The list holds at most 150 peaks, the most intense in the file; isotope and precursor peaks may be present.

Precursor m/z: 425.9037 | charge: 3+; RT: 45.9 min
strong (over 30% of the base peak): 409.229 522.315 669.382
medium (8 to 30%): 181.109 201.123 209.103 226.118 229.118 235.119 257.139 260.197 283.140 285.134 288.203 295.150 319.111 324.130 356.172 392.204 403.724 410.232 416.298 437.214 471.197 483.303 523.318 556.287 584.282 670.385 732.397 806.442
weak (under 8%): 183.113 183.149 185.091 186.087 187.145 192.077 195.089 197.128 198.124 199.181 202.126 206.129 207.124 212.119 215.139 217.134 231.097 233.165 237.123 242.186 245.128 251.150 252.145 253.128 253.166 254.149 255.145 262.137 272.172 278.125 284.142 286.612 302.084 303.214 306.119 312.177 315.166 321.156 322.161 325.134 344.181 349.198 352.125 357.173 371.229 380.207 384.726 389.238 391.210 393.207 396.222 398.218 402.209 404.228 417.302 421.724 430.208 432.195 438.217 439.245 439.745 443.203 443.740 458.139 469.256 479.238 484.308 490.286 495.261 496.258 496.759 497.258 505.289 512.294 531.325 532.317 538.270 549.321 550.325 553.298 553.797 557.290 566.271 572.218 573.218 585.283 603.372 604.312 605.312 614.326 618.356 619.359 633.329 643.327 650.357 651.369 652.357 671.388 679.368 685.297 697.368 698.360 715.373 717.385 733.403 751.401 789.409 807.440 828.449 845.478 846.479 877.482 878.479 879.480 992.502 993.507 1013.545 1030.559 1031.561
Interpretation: GILDAHFIPHR
Probability correct: 99%
Other candidates: none close
Theoretical neutral mass: 1274.6884 Da
Intensity explained: 60%
Backbone bonds with an ion: 8 of 10
Protein: Paraflagellar rod component par4 (LMXM_05_0040, E9AKA8)
Position in protein: 477-487
Species: Leishmania mexicana
Precursor neutral mass: 1274.689 Da
Peak labels: 312.18 y2, 409.23 y3, 522.32 y4, 669.38 y5, 806.44 y6, 403.72 y6^2, 877.48 y7, 439.25 y7^2, 992.50 y8, 496.76 y8^2, 553.30 y9^2, 295.15 y2-NH3, 392.20 y3-NH3, 505.29 y4-NH3, 652.36 y5-NH3, 789.41 y6-NH3, 181.11 int(AH-CO), 201.12 int(LD-CO), 207.12 int(PH-CO), 209.10 int(AH), 229.12 int(LD), 235.12 int(PH), 257.14 int(HF-CO), 285.13 int(HF), 324.13 int(DAH), 356.17 int(AHF), 398.22 int(HFI), 437.21 int(LDAH), 469.26 int(AHFI), 471.20 int(DAHF), 202.13 int(LD-CO)+i, 325.13 int(DAH)+i, 357.17 int(AHF)+i, 393.21 y3-NH3+i, 404.23 y6^2+i, 410.23 y3+i, 438.22 int(LDAH)+i, 439.75 y7^2+i, 497.26 y8^2+i, 523.32 y4+i, 553.80 y9^2+i, 670.39 y5+i, 671.39 y5+2i, 807.44 y6+i, 878.48 y7+i, 879.48 y7+2i, 993.51 y8+i

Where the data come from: The material is from Leishmania mexicana MHOM/GT/2001/U1103. Sample conditions: strain: MHOM/GT/2001/U1103 Cas9 T7; material: flagellar skeletons (axonemes) of promastigotes; genotype: parental (Cas9 T7); extract: detergent- and salt-insoluble flagellar skeleton fraction. Proteins were digested with trypsin. The mass spectrometer used was Q Exactive, with HCD as the fragmentation method.